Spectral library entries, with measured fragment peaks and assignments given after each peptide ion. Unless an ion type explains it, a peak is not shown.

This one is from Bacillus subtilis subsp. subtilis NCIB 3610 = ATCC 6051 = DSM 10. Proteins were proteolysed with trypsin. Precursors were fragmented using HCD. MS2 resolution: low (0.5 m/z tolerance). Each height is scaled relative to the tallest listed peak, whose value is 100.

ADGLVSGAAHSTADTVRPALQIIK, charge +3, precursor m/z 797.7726
244.08 95 b3
260.19 25 y2
329.25 75 a4
357.18 54 b4
358.18 8 b4 isotope
373.26 14 y3
646.23 15 y19+++
713.29 12 y13++
757.06 23 y14++
825.84 14 y15++
861.17 19 y16++
879.49 11 b10
896.59 16 y17++
945.87 18 b20++
968.73 100 y19++
1010.20 32 b21++
1066.73 23 b22++
1138.60 14 b13 or y10
Reliability: 99%

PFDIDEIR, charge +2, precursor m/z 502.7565
217.15 78 a2
245.16 22 b2
271.05 4 y2-NH3
288.19 34 y2
360.10 31 b3
361.09 4 b3 isotope
417.22 21 y3
418.29 3 y3 isotope
473.15 5 b4
474.07 2 b4 isotope
514.30 5 y4-H2O
532.12 22 y4
533.14 5 y4 isotope
588.17 4 b5
645.27 36 y5
646.18 9 y5 isotope
760.31 100 y6
761.32 27 y6 isotope
907.42 81 y7
908.47 29 y7 isotope
Reliability: 99%

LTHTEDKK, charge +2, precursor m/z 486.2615
215.13 13 b2
257.16 12 y2-H2O
275.23 87 y2
334.15 12 b3-H2O
352.17 24 b3
373.12 4 y3-NH3
379.39 100 y6++
390.19 9 y3
429.90 47 y7++
453.18 8 b4
477.43 63 parent-H2O++
519.28 9 y4
564.17 4 b5-H2O
582.26 5 b5
602.20 6 y5-H2O
620.26 39 y5
621.29 10 y5 isotope
679.18 12 b6-H2O
680.22 4 b6-H2O isotope
697.22 49 b6
698.25 13 b6 isotope
739.29 9 y6-H2O
757.23 37 y6
758.24 12 y6 isotope
825.32 11 b7
826.35 4 b7 isotope
858.33 10 y7
859.47 4 y7 isotope
Reliability: 99%